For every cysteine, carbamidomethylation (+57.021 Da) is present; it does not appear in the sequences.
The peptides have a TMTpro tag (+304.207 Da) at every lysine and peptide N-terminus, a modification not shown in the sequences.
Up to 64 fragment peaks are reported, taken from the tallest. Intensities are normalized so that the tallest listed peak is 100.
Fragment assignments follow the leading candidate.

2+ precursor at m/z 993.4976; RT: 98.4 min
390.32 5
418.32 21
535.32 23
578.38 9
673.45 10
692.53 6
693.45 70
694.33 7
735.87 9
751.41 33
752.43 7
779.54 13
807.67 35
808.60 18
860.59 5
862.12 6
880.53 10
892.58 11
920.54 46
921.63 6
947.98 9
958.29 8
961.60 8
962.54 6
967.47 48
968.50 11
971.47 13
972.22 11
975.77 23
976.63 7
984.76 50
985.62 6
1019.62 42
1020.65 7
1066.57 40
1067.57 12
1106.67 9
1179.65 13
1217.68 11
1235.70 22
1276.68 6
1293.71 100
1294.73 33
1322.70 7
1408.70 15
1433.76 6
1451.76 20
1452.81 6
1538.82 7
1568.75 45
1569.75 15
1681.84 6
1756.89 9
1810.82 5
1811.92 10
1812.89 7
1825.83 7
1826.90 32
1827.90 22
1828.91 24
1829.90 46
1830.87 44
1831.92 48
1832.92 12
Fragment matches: 535.32 -> y5, 751.41 -> y7, 880.53 -> y8, 967.47 -> y9, 1066.57 -> y10, 1179.65 -> y11, 1293.71 -> y12, 1408.70 -> y13, 1568.75 -> y14, 418.32 -> b1, 578.38 -> b2, 693.45 -> b3, 920.54 -> b5, 1019.62 -> b6, 1106.67 -> b7, 1235.70 -> b8, 1322.70 -> b9, 1451.76 -> b10, 1538.82 -> b11, 1811.92 -> b14, 1276.68 -> y12-NH3, 1217.68 -> b8-H2O, 1433.76 -> b10-H2O, 390.32 -> a1, 779.54 -> a4, 892.58 -> a5, 984.76 -> p-H2O++, 694.33 -> b3 M+1, 752.43 -> y7 M+1, 921.63 -> b5 M+1, 968.50 -> y9 M+1, 1020.65 -> b6 M+1, 1067.57 -> y10 M+1, 1294.73 -> y12 M+1, 1452.81 -> b10 M+1, 1569.75 -> y14 M+1, 1812.89 -> b14 M+1
Best candidate: LCDNIVSESESTTAR, 99%
Mods: only the fixed ones | Formula: C74[13C]7H137N21[15N]2O32S | Bonds covered: 12 of 14 | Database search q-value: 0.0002 | Neutral mass: 1984.981 Da

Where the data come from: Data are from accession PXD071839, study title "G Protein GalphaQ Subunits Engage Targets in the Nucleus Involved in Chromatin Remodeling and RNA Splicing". Sample organism: Homo sapiens. The sample: strain: HEK293A; material: cells; extract: streptavidin pulldown of biotinylated proteins; multiplexed conditions: Galphaq(Q209L)-TurboID, Galphaq(wild type)-TurboID, TurboID-CaaX control. The enzyme used for digestion was trypsin. MS/MS on Orbitrap Fusion, fragmentation by CID. Fragment tolerance: 0.5 m/z.